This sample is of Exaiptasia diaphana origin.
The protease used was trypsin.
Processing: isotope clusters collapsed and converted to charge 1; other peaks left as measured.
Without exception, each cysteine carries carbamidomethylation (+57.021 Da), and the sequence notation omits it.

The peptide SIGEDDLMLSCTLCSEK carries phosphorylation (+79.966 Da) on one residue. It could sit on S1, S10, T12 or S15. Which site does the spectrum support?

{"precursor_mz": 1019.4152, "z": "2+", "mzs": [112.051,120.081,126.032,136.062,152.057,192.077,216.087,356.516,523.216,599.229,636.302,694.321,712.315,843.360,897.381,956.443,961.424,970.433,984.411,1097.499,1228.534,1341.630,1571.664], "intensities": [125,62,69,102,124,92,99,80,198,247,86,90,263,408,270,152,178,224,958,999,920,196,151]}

Looking at y8+ at 984.411, y9+ at 1097.499 and y10+ at 1228.534, the match is with S1, not with S10. Checked against y8+ at 984.411, y9+ at 1097.499 and y10+ at 1228.534: S1 fits, no fit for T12. Supporting ion data: y8+ at 984.411, y9+ at 1097.499 and y10+ at 1228.534. Fit: S1, not S15. The site is S1, that is, S(ph)IGEDDLMLSCTLCSEK.

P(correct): 99%
Annotation:
mz,ion
1097.499,y9+
984.411,y8+
1228.534,y10+
843.360,b8-H3PO4+
897.381,y7+
712.315,b7-H3PO4+
599.229,b6-H3PO4+
970.433,prec-H3PO4++
523.216,y4+
1341.630,y11+
956.443,b9-H3PO4+
1571.664,y13+
636.302,y5+